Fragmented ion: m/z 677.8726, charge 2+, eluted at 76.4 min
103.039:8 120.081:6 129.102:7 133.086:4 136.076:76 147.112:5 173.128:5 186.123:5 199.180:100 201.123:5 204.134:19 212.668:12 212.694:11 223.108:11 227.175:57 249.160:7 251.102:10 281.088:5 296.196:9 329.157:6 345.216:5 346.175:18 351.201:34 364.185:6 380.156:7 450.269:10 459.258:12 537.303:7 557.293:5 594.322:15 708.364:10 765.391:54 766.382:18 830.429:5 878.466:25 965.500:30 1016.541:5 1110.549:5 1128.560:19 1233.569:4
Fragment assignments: y(1) +K (147.112), y(2) +G (204.134), y(3) +F (351.201), y(4) +V (450.269), y(5) +S (537.303), y(6) +G (594.322), y(7) +N (708.364), y(8) +G (765.391), y(9) +I (878.466), y(10) +S (965.500), y(11) +Y (1128.560), b(2) +LL (227.175), y(1)-H2O (129.102), y(2)-H2O (186.123), y(7)-NH3^2+ (346.175), y(11)-H2O (1110.549), b(4)-H2O (459.258), a(2) (199.180), int(SI-CO) (173.128), int(SI) (201.123), int(YS-CO) (223.108), int(YS) (251.102), int(LYS) (364.185), F immonium (120.081), Y immonium (136.076)
Sequence: LLYSIGNGSVFGK
Conf.: 99%
Other candidates: none close
PTMs: none
Monoisotopic mass: 1353.7293 Da
Intensity explained: 83%
Cleavages seen: 11 of 12
Source protein: Malate dehydrogenase, cytoplasmic (Mdh1, P14152)
Residues: 20-32
Peptide ends: one end was not made by the enzyme
Residues the ladder does not order: none

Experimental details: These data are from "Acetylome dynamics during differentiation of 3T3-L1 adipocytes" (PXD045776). The sample under study is from Mus musculus. Experimental condition: strain: 3T3-L1; material: differentiating adipocyte cells; extract: acetyl-lysine peptide immunoaffinity enrichment. Protease: trypsin. Instrument = Q Exactive HF.